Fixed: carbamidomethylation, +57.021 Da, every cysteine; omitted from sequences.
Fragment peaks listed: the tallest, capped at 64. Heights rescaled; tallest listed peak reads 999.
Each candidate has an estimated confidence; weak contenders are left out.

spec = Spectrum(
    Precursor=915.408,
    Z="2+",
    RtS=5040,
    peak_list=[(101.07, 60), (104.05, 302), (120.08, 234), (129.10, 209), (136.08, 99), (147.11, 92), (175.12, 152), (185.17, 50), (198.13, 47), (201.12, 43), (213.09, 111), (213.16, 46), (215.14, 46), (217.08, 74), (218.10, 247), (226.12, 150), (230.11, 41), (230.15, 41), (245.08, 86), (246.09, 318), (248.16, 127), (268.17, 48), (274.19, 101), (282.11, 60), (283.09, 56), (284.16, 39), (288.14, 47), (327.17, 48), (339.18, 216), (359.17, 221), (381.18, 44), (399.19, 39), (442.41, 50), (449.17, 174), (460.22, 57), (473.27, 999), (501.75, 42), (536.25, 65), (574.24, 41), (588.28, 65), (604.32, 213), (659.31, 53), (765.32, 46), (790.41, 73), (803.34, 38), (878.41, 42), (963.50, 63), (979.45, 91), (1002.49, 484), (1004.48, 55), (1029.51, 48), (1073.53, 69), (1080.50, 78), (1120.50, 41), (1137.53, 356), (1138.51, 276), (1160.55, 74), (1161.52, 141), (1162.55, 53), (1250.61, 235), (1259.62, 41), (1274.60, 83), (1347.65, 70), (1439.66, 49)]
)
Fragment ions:
m/z 175.12: y1
m/z 536.25: y4
m/z 765.32: y6
m/z 878.41: y7
m/z 979.45: y8
m/z 1080.50: y9
m/z 1137.53: y10
m/z 1250.61: y11
m/z 245.08: b2
m/z 449.17: b4
m/z 1120.50: y10-17
m/z 1161.52: b11-18
m/z 217.08: a2
m/z 104.05: immonium M
m/z 120.08: immonium F
Best candidate: DEFGMLGTTINDMTER
Probability: 99%
Elemental formula: C75H120N20O29S2; Share of listed intensity explained: 27%; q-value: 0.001
Another precursor seems to contribute: NMITGAAQMDGAILVVSAPDSVMPQTK, charge 3, m/z 915.80; its peaks: y1 147.11, b2 246.09, y2 248.16, b3 359.17, y4 473.27, b6 588.28, y5 604.32, y7 790.41, y9 1002.49, y10 1073.53

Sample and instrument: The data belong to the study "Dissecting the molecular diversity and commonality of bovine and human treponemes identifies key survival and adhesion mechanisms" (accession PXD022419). Conditions of this sample: organism: Treponema sp. T19; material: cell pellet. Enzyme: trypsin. What were the spectra measured on? Q Exactive.